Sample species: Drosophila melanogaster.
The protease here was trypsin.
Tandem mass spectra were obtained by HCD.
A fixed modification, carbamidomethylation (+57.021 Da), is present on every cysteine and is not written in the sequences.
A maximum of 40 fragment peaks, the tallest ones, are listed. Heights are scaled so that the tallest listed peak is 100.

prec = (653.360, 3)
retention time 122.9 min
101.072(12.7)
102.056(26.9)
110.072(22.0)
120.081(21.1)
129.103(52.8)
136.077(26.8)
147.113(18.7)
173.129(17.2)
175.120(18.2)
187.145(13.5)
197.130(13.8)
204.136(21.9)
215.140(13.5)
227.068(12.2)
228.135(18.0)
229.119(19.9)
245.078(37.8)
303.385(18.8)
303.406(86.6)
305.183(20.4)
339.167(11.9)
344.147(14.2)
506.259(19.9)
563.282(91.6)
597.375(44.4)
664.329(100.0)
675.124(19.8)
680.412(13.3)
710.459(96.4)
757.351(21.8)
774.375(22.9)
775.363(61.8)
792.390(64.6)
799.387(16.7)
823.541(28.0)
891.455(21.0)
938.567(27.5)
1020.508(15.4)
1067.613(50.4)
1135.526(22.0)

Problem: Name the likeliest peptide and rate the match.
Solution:
* KNGIALLIDEVQTGGGSTGK: 0.99

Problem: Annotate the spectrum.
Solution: 101.072: imm Q, 102.056: imm E, 129.103: y1-H2O, 147.113: y1, 204.136: y2, 227.068: internal-DE-H2O, 228.135: internal-VQ, 229.119: internal-ID, 245.078: internal-DE, 305.183: y3, 344.147: internal-DEV, 506.259: y6, 563.282: y7, 597.375: b6, 664.329: y8, 710.459: b7, 774.375: y9-H2O, 775.363: y9-NH3, 792.390: y9, 823.541: b8, 891.455: y10, 938.567: b9, 1020.508: y11, 1067.613: b10, 1135.526: y12